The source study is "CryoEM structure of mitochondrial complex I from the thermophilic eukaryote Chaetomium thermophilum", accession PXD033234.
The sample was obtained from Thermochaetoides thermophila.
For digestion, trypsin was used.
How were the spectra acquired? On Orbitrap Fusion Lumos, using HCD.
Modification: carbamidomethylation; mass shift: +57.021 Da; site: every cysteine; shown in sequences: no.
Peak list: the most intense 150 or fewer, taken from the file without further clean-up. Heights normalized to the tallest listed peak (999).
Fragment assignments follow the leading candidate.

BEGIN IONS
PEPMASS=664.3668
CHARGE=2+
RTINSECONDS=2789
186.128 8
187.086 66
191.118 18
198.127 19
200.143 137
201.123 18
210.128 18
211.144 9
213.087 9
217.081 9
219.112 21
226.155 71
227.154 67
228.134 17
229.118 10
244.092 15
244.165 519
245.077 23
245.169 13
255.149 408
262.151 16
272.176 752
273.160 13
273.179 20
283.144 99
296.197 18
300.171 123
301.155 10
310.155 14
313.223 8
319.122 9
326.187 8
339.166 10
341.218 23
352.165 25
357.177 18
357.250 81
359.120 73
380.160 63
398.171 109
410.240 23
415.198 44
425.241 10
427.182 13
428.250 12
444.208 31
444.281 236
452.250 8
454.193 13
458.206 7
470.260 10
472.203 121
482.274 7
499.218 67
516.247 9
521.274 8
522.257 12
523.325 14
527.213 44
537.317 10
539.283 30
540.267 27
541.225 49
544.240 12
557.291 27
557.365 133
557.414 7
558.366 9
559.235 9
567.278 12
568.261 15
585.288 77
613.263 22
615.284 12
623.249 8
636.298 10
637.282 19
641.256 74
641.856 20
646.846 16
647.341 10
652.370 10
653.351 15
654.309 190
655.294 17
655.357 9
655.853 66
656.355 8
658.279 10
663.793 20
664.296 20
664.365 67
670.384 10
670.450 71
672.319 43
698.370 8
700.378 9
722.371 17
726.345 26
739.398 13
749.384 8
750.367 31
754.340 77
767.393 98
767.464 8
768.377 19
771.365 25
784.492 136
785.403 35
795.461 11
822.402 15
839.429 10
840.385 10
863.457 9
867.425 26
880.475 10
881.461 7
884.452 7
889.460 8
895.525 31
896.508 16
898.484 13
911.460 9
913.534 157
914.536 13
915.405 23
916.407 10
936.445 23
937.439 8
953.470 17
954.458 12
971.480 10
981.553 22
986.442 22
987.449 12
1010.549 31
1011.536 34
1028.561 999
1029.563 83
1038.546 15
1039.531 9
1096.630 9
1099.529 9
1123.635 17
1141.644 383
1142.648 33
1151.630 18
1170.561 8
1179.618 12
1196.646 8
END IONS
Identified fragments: 1028.561 y9; 272.176 a2; 244.165 y2; 1141.644 y10; 444.281 y4; 913.534 y8; 784.492 y7; 557.365 y5; 300.171 b2; 472.203 internal LDEN; 1029.563 y9 isotope; 357.250 y3; 754.340 b6-NH3; 641.256 b5-NH3; 359.120 internal DEN; 226.155 y2-H2O; 670.450 y6; 664.365 precursor(2+); 655.853 precursor-NH3(2+); 415.198 b3; 1011.536 y9-NH3; 1142.648 y10 isotope; 1010.549 y9-H2O; 895.525 y8-H2O; 867.425 b7-NH3; 771.365 b6; 341.218 internal NLI; 245.077 internal DE; 273.179 a2 isotope; 201.123 internal IS; 357.177 internal ENL; 953.470 b8-H2O; 1123.635 y10-H2O; 228.134 internal NL; 896.508 y8-NH3; 244.092 internal EN; 245.169 y2 isotope; 914.536 y8 isotope; 428.250 internal NLIS; 954.458 b8-NH3; 544.240 b4; 971.480 b8; 339.166 internal ENL-H2O; 470.260 internal ENLI; 658.279 b5; 229.118 internal LD; 211.144 internal LP; 558.366 y5 isotope; 516.247 a4; 655.357 precursor-H2O(2+); 217.081 internal DE-CO; 656.355 precursor-NH3(2+) isotope; 767.464 y7-NH3; 884.452 b7
Interpretation: WLDENLISLPK [0.99]
Mods: none; Formula: C62H98N14O18; Monoisotopic mass: 1326.7184 Da; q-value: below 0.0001; Source protein: Glutamate synthase [NADH] (CTHT_0008270, G0S005); Location: 488-498
Probable co-eluting peptide: FAEETGGQALAGGWTHDSR [z=3] - 219.112 b2; 262.151 y2; 615.284 y5; 915.405 y8; 986.442 y9; 1099.529 y10; 1170.561 y11